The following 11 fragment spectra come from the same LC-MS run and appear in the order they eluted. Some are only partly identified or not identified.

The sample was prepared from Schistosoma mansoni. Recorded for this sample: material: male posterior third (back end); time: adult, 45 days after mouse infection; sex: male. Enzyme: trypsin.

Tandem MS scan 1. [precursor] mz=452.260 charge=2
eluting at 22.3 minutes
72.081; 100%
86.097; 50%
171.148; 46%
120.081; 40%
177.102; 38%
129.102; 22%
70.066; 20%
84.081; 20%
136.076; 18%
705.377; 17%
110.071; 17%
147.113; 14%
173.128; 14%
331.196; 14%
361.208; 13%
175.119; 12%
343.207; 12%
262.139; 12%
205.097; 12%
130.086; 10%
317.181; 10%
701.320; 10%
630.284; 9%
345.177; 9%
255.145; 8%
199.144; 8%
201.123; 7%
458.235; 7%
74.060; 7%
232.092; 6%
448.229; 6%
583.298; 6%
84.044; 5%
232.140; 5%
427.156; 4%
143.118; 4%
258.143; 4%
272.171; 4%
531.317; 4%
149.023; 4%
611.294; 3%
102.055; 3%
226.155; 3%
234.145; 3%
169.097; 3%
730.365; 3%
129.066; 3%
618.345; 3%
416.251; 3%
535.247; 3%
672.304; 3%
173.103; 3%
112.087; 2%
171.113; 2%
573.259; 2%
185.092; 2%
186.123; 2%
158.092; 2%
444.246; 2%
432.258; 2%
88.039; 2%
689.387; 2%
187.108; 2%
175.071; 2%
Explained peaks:
m/z 147.113: y1+
m/z 262.139: y2+
m/z 361.208: y3+
m/z 531.317: y5+
m/z 618.345: y6+
m/z 705.377: y7+
m/z 199.144: b2+
m/z 129.102: y1-H2O+
m/z 130.086: y1-NH3+
m/z 171.148: a2+
m/z 232.092: internal SSG
m/z 258.143: internal SGI
m/z 345.177: internal SSGI
m/z 72.081: immonium V
m/z 84.081: immonium K-NH3
m/z 86.097: immonium L/I
m/z 88.039: immonium D
ID: VVSSGIVDK - confident, 99%

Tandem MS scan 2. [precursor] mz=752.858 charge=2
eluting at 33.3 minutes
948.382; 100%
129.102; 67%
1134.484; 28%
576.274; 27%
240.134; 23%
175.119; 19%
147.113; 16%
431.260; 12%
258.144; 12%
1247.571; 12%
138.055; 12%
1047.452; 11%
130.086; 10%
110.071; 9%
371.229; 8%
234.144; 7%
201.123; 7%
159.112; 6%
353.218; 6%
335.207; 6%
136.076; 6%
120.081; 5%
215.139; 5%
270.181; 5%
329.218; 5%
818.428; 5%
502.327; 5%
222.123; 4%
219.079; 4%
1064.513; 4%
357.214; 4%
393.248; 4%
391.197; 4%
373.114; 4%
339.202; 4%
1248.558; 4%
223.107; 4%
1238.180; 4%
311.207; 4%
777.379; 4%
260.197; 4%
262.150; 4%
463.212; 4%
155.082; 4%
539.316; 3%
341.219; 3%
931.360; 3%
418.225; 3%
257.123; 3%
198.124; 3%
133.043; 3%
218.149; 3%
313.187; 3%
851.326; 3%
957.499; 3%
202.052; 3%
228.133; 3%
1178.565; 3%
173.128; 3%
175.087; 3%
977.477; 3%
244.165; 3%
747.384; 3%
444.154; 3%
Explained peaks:
m/z 175.119: y1+
m/z 576.274: y5+
m/z 851.326: y7+
m/z 948.382: y8+
m/z 1047.452: y9+
m/z 1134.484: y10+
m/z 1247.571: y11+
m/z 258.144: b2+
m/z 371.229: b3+
m/z 931.360: y8-NH3+
m/z 240.134: b2-H2O+
m/z 353.218: b3-H2O+
m/z 539.316: b5-H2O+
m/z 173.128: internal LS-CO
m/z 201.123: internal LS
m/z 311.207: internal KLS-H2O
m/z 329.218: internal KLS
m/z 444.154: internal PC[+57.0215]DA
m/z 133.043: immonium C(cam)
ID: EKLSVPC[+57.0215]DASNER - confident, 99%

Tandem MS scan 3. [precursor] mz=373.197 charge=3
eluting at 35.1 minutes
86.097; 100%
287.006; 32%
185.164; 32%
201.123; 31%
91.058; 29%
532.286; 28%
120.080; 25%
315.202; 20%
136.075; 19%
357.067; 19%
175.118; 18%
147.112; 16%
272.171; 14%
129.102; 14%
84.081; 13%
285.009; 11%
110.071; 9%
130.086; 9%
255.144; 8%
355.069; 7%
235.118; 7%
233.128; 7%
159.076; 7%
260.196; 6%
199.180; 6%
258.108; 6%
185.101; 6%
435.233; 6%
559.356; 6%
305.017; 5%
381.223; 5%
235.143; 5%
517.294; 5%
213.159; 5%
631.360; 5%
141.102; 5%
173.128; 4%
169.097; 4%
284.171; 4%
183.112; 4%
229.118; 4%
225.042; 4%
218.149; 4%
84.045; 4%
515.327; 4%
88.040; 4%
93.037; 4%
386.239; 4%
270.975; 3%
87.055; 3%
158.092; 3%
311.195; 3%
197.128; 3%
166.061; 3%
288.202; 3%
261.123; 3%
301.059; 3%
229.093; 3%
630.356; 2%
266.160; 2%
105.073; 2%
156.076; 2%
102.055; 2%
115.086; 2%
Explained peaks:
m/z 147.112: y1+
m/z 284.171: y2+
m/z 381.223: y3+
m/z 129.102: y1-H2O+
m/z 130.086: y1-NH3+
m/z 266.160: y2-H2O+
m/z 235.143: a2+
m/z 84.081: immonium K-NH3
m/z 87.055: immonium N
m/z 110.071: immonium H
m/z 120.080: immonium F
m/z 136.075: immonium Y
ID: YVNNVFPHK - fairly confident, 90%

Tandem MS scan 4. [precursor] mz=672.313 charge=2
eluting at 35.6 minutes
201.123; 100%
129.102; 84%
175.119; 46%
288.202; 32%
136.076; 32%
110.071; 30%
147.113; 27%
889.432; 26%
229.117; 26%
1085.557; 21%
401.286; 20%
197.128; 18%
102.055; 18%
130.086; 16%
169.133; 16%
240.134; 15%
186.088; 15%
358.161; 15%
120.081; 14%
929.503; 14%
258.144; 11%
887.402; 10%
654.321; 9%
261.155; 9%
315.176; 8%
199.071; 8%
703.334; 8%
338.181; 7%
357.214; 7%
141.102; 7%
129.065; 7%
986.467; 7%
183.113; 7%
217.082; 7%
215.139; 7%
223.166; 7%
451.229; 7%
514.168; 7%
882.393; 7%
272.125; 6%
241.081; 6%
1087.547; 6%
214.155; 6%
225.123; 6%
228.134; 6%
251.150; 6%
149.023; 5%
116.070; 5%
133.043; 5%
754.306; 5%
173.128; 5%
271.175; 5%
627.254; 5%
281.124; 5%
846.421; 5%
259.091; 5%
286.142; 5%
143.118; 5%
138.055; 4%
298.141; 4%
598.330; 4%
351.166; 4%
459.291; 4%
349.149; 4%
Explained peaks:
m/z 147.113: y1+
m/z 261.155: y2+
m/z 598.330: y5+
m/z 887.402: y7+
m/z 986.467: y8+
m/z 229.117: b2+
m/z 358.161: b3+
m/z 129.102: y1-H2O+
m/z 130.086: y1-NH3+
m/z 357.214: y3-NH3+
m/z 201.123: a2+
m/z 338.181: internal SHI
m/z 514.168: internal C[+57.0215]ESH
m/z 102.055: immonium E
m/z 110.071: immonium H
m/z 133.043: immonium C(cam)
ID: DIEVC[+57.0215]ESHINK - confident, 99%

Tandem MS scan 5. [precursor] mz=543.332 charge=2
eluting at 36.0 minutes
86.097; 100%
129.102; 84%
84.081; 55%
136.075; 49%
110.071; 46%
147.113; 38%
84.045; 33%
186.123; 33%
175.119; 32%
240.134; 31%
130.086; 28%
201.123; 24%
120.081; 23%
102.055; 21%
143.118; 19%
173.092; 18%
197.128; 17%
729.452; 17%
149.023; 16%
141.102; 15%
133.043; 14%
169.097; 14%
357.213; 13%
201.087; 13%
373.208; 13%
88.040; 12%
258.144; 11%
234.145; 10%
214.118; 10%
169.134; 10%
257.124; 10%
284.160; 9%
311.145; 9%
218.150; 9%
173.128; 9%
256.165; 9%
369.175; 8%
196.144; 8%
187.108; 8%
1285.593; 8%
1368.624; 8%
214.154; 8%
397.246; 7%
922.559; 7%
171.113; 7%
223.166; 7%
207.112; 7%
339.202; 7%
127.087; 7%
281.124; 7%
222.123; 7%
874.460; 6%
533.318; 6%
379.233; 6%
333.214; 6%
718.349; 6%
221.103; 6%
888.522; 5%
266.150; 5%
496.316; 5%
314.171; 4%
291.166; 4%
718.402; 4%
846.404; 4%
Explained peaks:
m/z 147.113: y1+
m/z 234.145: y2+
m/z 333.214: y3+
m/z 729.452: y7+
m/z 258.144: b2+
m/z 357.213: b3+
m/z 129.102: y1-H2O+
m/z 130.086: y1-NH3+
m/z 240.134: b2-H2O+
m/z 339.202: b3-H2O+
m/z 102.055: a1+
m/z 266.150: internal PVS-H2O
m/z 284.160: internal PVS
m/z 397.246: internal PVSI
m/z 496.316: internal PVSIV
m/z 84.045: immonium E-H2O
m/z 84.081: immonium K-NH3
m/z 86.097: immonium L/I
ID: EKVPVSIVSK - confident, 99%

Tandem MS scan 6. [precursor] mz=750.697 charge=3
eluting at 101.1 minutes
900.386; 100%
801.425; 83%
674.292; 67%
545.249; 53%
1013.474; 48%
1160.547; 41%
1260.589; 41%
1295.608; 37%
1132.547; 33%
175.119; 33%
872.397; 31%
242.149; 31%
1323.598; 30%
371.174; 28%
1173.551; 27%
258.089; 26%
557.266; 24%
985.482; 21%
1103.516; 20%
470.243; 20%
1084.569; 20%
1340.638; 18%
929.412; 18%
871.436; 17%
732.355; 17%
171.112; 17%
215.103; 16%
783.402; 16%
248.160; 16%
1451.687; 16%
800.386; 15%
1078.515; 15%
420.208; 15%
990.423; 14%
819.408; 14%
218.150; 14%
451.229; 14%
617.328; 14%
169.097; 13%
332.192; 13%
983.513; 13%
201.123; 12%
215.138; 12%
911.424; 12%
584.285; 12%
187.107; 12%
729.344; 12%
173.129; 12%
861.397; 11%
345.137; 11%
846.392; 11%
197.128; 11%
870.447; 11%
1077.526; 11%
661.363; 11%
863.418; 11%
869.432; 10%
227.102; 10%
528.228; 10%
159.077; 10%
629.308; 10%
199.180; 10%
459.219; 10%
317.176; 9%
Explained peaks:
m/z 248.160: y2+
m/z 420.208: y4+
m/z 557.266: y5+
m/z 729.344: y7+
m/z 800.386: y8+
m/z 1173.551: y11+
m/z 215.103: b2+
m/z 1077.526: b10+
m/z 911.424: y9-H2O+
m/z 187.107: a2+
ID: VDTGALDKYNPFEATAHGDTK - fairly confident, 90%
Likely co-fragmented peptide: RC[+57.0215]LDEPELFYKPC[+57.0215]IVNAK [z=3] - y2+ 218.150, y3+ 332.192, b4+ 545.249, b5+ 674.292, y7+ 801.425, b7+ 900.386, b8+ 1013.474, b10+ 1323.598, b11+ 1451.687

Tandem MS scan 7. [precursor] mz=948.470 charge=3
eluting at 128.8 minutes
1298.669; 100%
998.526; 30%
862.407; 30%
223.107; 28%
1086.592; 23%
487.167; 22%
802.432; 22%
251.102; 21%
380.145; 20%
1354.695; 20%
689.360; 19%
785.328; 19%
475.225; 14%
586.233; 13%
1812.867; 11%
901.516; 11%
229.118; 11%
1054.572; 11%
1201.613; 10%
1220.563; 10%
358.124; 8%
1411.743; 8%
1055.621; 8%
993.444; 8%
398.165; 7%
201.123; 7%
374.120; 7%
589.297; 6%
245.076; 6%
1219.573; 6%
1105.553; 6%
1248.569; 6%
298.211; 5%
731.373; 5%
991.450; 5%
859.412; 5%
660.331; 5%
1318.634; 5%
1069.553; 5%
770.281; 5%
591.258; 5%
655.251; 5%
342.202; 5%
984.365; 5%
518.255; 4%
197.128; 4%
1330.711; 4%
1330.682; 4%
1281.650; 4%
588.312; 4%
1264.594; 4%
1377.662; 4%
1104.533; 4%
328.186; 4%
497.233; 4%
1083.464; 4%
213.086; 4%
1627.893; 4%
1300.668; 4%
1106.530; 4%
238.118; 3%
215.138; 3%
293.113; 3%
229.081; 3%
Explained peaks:
m/z 518.255: y6+
m/z 589.297: y7+
m/z 660.331: y8+
m/z 731.373: y9+
m/z 998.526: y12+
m/z 1069.553: y13+
m/z 1354.695: y16+
m/z 229.118: b2+
m/z 342.202: b3+
m/z 993.444: b10+
m/z 1248.569: b13+
m/z 201.123: a2+
m/z 1220.563: a13+
ID: DLLMSM[+15.9949]GSAAPSAVAAPTSAPVAAAAGGGAEK - tentative, 55%; or DLLM[+15.9949]SMGSAAPSAVAAPTSAPVAAAAGGGAEK - doubtful, 35%

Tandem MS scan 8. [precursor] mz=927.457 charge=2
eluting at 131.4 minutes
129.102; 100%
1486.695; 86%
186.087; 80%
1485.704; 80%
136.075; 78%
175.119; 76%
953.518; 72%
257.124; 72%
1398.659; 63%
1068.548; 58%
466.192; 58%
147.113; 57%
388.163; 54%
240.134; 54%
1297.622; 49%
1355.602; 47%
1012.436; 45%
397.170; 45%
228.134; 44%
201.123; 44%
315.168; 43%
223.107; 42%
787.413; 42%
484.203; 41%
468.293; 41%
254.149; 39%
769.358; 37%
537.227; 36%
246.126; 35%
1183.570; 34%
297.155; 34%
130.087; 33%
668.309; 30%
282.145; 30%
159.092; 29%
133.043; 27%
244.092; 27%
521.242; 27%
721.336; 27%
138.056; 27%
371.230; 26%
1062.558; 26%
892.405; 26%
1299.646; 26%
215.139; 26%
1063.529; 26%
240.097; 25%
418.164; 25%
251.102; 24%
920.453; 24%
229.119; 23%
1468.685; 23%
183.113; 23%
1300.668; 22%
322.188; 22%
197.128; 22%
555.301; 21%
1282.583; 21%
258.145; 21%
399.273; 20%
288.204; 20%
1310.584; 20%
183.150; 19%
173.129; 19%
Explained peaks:
m/z 147.113: y1+
m/z 468.293: y4+
m/z 282.145: b3+
m/z 397.170: b4+
m/z 484.203: b5+
m/z 129.102: y1-H2O+
m/z 130.087: y1-NH3+
m/z 466.192: b5-H2O+
m/z 537.227: b6-H2O+
m/z 254.149: a3+
m/z 133.043: immonium C(cam)
ID: [-17.0265]-QGIDSAATC[+57.0215]TDGIIHALK - fairly confident, 90%

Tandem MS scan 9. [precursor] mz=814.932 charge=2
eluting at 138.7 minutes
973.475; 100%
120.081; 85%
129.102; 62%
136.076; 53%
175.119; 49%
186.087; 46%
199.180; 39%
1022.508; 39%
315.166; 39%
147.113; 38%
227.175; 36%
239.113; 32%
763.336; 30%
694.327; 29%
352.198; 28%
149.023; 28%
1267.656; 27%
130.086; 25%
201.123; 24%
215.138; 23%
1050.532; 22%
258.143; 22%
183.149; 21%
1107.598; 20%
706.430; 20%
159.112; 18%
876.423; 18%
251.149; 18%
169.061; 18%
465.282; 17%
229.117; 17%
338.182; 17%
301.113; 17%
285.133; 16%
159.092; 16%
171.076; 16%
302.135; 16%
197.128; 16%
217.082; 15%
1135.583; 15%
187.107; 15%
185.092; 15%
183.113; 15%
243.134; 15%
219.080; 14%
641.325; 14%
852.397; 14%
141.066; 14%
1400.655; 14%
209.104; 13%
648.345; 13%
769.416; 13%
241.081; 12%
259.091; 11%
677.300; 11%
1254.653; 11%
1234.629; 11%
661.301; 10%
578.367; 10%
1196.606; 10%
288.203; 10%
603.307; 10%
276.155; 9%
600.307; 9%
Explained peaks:
m/z 147.113: y1+
m/z 276.155: y2+
m/z 1050.532: y10+
m/z 694.327: b6+
m/z 852.397: b8+
m/z 1022.508: b10+
m/z 1135.583: b11+
m/z 129.102: y1-H2O+
m/z 130.086: y1-NH3+
m/z 258.143: y2-H2O+
m/z 677.300: b6-NH3+
m/z 1107.598: a11+
m/z 120.081: immonium F
ID: RFGFADGTLGLFAEK - fairly confident, 90%

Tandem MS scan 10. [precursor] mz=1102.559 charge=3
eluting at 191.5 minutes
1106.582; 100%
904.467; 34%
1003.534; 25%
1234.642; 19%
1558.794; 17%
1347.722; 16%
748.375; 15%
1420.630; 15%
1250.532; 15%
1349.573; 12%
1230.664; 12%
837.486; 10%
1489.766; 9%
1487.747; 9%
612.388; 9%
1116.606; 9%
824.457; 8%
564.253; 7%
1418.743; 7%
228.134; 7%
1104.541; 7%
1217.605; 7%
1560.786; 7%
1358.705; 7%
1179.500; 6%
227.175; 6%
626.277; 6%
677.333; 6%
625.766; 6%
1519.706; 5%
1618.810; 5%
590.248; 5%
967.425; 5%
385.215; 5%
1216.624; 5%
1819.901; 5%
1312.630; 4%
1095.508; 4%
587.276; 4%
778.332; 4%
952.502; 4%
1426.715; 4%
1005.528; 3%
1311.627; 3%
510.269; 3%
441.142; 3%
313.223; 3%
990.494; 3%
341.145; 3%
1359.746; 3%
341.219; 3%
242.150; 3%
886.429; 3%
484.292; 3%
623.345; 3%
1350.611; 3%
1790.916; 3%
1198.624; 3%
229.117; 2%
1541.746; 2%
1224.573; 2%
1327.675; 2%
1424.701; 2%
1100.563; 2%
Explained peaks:
m/z 564.253: y5+
m/z 677.333: y6+
m/z 748.375: y7+
m/z 904.467: y9+
m/z 1003.534: y10+
m/z 1116.606: y11+
m/z 1230.664: y12+
m/z 1358.705: y13+
m/z 1558.794: y15+
m/z 385.215: b3+
m/z 484.292: b4+
m/z 612.388: b5+
m/z 824.457: b7+
m/z 1327.675: b11+
m/z 1487.747: b12+
m/z 1541.746: y15-NH3+
m/z 228.134: internal GVA
m/z 242.150: internal AIG
m/z 341.145: internal PDQ
m/z 341.219: internal GVAI
m/z 587.276: internal PDQFV
ID: LRDVKPDQFVEC[+57.0215]FIAEQNLVGVAIGC[+57.0215]ATR - confident, 99%

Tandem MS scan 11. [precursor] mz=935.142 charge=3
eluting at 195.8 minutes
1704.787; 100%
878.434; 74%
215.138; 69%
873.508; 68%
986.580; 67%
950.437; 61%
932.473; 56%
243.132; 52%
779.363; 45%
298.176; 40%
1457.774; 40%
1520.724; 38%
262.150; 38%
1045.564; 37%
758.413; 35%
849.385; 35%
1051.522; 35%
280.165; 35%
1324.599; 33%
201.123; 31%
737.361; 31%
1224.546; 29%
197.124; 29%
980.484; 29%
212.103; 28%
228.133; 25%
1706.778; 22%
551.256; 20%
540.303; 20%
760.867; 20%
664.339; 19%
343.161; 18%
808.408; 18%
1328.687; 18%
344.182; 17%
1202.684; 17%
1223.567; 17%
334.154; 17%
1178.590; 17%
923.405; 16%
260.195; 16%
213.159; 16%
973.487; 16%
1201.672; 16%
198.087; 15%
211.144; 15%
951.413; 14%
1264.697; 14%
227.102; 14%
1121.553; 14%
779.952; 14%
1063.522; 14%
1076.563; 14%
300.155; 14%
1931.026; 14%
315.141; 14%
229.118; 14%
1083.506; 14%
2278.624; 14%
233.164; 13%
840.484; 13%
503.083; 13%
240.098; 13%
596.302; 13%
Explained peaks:
m/z 849.385: y7+
m/z 950.437: y8+
m/z 1063.522: y9+
m/z 1223.567: y10+
m/z 1324.599: y11+
m/z 1520.724: y13+
m/z 760.867: y13++
m/z 1704.787: y15+
m/z 1328.687: y23++
m/z 334.154: b2+
m/z 1178.590: y21-NH3++
m/z 280.165: internal PTV-H2O
m/z 298.176: internal PTV
m/z 540.303: internal PTVIE
ID: FWPTVIELLPSPVTC[+57.0215]ITYSAESHR - fairly confident, 90%